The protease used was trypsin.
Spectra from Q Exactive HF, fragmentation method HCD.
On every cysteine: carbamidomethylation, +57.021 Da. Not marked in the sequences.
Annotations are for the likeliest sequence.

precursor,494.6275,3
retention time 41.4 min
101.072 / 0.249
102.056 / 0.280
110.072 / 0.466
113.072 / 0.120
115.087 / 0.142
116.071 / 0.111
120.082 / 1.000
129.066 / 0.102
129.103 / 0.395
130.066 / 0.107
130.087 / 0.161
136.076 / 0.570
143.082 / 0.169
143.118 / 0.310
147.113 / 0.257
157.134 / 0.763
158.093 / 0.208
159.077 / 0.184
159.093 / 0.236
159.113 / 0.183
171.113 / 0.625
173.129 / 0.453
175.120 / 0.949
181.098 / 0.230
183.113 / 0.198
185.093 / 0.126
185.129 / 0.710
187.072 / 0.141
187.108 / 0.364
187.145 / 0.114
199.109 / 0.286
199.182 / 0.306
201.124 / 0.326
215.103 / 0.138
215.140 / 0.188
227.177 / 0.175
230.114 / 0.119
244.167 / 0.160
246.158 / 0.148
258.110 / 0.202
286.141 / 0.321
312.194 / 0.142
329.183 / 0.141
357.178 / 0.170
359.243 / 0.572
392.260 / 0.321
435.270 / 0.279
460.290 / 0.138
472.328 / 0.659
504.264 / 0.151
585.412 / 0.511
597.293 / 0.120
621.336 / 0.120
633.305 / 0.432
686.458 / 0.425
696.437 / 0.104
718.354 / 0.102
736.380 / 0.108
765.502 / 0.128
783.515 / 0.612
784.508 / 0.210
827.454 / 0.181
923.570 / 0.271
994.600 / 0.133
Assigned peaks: 175.120 = y1, 246.158 = y2, 359.243 = y3, 472.328 = y4, 585.412 = y5, 686.458 = y6, 783.515 = y7, 392.260 = y7++, 185.129 = b2, 158.093 = y1-NH3, 765.502 = y7-H2O, 923.570 = y9-H2O, 157.134 = a2, 230.114 = internal AGT, 258.110 = internal AAD, 286.141 = internal ADV, 312.194 = internal PTI, 329.183 = internal VAGT, 357.178 = internal AADV
Likeliest peptide: LAADVAGTPTIILAR
Confidence: firm
Modified residues: none; Elemental formula: C66H116N18O20; Calculated monoisotopic mass: 1480.8613 Da; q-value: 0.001; Precursor neutral mass: 1480.861 Da; Residues whose order the peaks leave open: L1-A2, A3-T8